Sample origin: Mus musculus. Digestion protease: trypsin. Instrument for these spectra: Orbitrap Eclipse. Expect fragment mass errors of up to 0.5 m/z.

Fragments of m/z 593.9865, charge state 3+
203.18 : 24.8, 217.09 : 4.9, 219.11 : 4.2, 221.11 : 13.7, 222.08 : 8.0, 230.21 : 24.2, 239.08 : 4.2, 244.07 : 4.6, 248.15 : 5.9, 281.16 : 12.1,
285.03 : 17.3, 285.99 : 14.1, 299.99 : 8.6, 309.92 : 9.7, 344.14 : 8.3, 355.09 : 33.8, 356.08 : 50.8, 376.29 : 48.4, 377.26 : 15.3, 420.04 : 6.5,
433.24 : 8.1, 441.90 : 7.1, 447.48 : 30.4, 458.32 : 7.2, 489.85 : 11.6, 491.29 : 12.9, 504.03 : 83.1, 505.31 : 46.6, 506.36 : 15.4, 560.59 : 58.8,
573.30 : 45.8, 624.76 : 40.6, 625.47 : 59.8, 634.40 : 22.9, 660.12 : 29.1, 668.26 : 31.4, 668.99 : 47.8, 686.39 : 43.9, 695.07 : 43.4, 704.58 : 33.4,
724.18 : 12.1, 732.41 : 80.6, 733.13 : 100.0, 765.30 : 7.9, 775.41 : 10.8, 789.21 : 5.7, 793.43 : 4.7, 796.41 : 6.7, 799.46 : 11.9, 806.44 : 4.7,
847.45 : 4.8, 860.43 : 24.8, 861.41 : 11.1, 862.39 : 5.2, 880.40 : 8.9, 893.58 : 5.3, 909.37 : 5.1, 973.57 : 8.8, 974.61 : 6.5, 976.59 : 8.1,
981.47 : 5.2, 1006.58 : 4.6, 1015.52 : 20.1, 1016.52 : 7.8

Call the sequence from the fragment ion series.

The precursor sits at m/z 593.9865 with charge 3+, so the neutral mass is 1778.938 Da.

y series, reading in from the C-terminus, initial value water plus a proton (19.018):
y1 376.29: +357.27 = K(+229.16)
y2 505.31: +129.02 = E
y3 634.40: +129.09 = E
y4 765.30: +130.90 = M
y5 880.40: +115.10 = D
y6 981.47: +101.07 = T
The gap from the last y ion to the whole peptide (MH+) is 798.47, which corresponds to a gap, not read here

b ladder, starting at 1.007 for a proton, read from the N-terminus:
b2 458.32: +457.31 = a gap, perhaps D + L/I, or E + V, or M + P, or N + N, after taking off the terminal +229.16
b3 573.30: +114.98 = D
b4 686.39: +113.09 = L/I
b5 799.46: +113.07 = L/I
b7 1015.52: +216.06 = a gap, perhaps D + T, or E + S

From these steps alone: [gap 457.31]DLLTDMEEK[TMT6plex]. L = Leu or Ile.

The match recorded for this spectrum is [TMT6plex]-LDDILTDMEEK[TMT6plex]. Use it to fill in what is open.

The gap of 457.31 is [TMT6plex]-LD, calculated 457.274.
Its calculated mass is 1778.938 Da, and the precursor gives 1778.938.

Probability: 0.99
Fragment ions: y1 at 376.29, y1 isotope at 377.26, b6-H2O++ at 441.90, b2 at 458.32, y6++ at 491.29, y2 at 505.31, y2 isotope at 506.36, b3 at 573.30, y3 at 634.40, b4 at 686.39, y4 at 765.30, b5 at 799.46, y5 at 880.40, y6 at 981.47, b7 at 1015.52, b7 isotope at 1016.52